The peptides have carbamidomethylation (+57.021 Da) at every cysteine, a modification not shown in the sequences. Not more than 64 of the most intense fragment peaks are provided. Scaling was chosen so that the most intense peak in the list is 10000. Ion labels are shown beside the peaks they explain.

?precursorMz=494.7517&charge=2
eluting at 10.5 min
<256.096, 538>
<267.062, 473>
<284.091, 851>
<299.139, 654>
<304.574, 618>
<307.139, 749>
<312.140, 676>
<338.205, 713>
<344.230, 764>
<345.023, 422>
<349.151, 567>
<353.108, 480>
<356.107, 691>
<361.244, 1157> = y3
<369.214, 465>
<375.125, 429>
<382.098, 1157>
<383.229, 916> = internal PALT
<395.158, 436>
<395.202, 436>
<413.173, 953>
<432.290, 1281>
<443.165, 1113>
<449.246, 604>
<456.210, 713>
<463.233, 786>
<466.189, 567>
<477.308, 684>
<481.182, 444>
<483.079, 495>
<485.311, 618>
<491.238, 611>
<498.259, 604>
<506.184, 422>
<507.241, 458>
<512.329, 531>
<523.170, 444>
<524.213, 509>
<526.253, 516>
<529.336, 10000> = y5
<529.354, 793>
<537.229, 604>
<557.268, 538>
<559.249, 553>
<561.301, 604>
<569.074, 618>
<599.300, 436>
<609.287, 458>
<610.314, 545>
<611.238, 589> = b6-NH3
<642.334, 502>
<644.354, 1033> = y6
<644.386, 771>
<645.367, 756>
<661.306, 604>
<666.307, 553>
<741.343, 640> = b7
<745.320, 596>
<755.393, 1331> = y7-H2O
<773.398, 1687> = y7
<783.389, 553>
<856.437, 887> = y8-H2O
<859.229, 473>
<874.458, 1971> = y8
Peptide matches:
  NTEDPALTK (prob. 99%)
Calculated mass: 987.4873 Da
Precursor error: +1.6 ppm
Matched intensity: 38%
Bond coverage: 6 of 8
From protein: Vitellogenin 3, phosvitinless (vtg3, A0A8D0AVN1)
Position in protein: 917-925
Stretches of unproven order: P5-A6, T8-K9

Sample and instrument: Proteins were digested with trypsin. Spectra were acquired on timsTOF Pro.